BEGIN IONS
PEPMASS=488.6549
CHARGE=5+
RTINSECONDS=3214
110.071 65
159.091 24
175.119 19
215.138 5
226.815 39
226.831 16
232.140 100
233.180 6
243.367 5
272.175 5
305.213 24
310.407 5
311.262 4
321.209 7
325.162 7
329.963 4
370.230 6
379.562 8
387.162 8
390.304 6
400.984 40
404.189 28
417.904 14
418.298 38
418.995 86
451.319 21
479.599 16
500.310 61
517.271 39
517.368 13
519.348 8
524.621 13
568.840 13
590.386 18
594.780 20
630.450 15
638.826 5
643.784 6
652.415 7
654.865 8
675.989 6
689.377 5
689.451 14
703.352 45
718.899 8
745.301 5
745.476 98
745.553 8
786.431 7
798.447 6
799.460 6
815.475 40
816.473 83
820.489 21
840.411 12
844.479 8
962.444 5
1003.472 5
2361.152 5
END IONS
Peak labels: 175.119 y1 +R | 404.189 y3 +ND | 517.271 y4 +I | 703.352 y5 +W | 840.411 y6 +H | 1003.472 y7 +Y | 594.780 y9^2 +GQ | 500.310 b3^2 +[TMTpro]-FK[TMTpro]D | 568.840 b4^2 +H | 379.562 b4^3 | 417.904 b5^3 +N[Deamidated] | 654.865 b6^2 +G | 718.899 b7^2 +Q | 479.599 b7^3 | 387.162 y3-NH3 | 643.784 y10-NH3^2 | 110.071 Imm-H | 159.091 Imm-W | 305.213 intact tag
Potential peptides:
  [TMTpro]-FK[TMTpro]DHN[Deamidated]GQYHWINDR 99%
PTMs: a TMTpro tag on the N-terminus, a TMTpro tag on K2 and deamidation on N5 | Theoretical neutral mass: 2438.2377 Da | Precursor mass error: +0.2 ppm | Intensity explained: 35% | Bonds covered: 10 of 13 | Measured neutral mass: 2438.238 Da | Residues whose order the peaks leave open: F1-D3, N12-D13

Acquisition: The sample was digested using trypsin. Instrument used: Orbitrap Fusion Lumos.